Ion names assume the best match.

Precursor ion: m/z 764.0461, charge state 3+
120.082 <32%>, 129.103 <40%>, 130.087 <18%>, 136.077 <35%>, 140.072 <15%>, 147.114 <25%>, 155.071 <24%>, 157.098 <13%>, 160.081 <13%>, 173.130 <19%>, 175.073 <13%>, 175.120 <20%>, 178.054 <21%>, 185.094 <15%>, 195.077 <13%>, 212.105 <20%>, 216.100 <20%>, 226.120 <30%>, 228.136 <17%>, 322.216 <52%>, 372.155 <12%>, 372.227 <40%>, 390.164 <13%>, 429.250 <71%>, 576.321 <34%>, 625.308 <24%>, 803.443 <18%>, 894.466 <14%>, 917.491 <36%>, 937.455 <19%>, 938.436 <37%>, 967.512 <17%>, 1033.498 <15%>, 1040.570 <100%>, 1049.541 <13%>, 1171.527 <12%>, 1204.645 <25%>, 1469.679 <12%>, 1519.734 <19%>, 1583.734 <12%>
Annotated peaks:
147.114,y1 +K
372.227,y3 +PQ
429.250,y4 +G
576.321,y5 +F
803.443,y7 +NL
917.491,y8 +N
129.103,y1-H2O
130.087,y1-NH3
212.105,b2-H2O
625.308,b5-NH3
937.455,b8-H2O
938.436,b8-NH3
1171.527,b10-H2O
1469.679,b13-H2O
1583.734,b14-H2O
226.120,internal-PQ
228.136,internal-LN
120.082,immonium F
Sequence: QTQQRPTDM[+15.9949]SALNNLFGPQK 90%
Formula: C96H156N30O33S | Theoretical neutral mass: 2289.1172 Da | Mass error: -0.3 ppm | Backbone bonds with an ion: 6 of 19 | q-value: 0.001 | From protein: SCY1-like protein 2 (SCYL2, Q6P3W7) | Taxon: Homo sapiens | Precursor neutral mass: 2289.116 Da | Order not shown by the fragments: Q1-L12, N14-L15, P18-Q19

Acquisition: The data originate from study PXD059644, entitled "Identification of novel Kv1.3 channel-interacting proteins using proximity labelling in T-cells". Origin (species): Homo sapiens. The sample: strain: Jurkat clone E6-1; material: cells; medium: RPMI-1640 with 10% FBS. Protein digestion was performed with trypsin. The spectra were recorded on Q Exactive. Multiply charged fragments may be listed at their singly charged m/z, since the data were charge-deconvoluted.